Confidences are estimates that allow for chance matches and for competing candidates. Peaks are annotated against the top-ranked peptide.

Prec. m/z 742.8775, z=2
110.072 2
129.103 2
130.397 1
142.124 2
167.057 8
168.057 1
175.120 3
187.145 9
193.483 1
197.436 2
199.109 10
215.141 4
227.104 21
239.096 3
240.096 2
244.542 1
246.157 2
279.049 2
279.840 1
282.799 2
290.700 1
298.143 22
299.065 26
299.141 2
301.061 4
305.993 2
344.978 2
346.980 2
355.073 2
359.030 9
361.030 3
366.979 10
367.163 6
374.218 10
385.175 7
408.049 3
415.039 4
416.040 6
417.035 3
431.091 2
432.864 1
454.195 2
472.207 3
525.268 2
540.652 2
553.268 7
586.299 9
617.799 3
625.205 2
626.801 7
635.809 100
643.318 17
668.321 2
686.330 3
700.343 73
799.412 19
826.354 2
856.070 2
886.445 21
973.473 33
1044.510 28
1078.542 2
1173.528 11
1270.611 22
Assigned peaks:
- 175.120: y1
- 187.145: a2
- 199.109: int(TP)
- 215.141: b2
- 227.104: int(PE)
- 246.157: y2
- 298.143: int(PEA)
- 374.218: y3
- 385.175: int(PEAS)
- 472.207: int(PEASS)
- 586.299: y5
- 626.801: y13-H2O++
- 635.809: y13++
- 643.318: y6
- 668.321: b7-H2O
- 700.343: y7
- 799.412: y8
- 886.445: y9
- 973.473: y10
- 1044.510: y11
- 1270.611: y13
Likeliest peptide: LTPEASSVGGPDQAR
ID confidence: 99%
Not ruled out: none in contention
Mods: none; Elemental formula: C61H101N19O24; Bonds covered: 11 of 14; From protein: Ciliated left-right organizer ZP-N domains-containing protein (CIROZ, Q8N9H9)

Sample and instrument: Sample species: Homo sapiens. Fragmentation technique: HCD.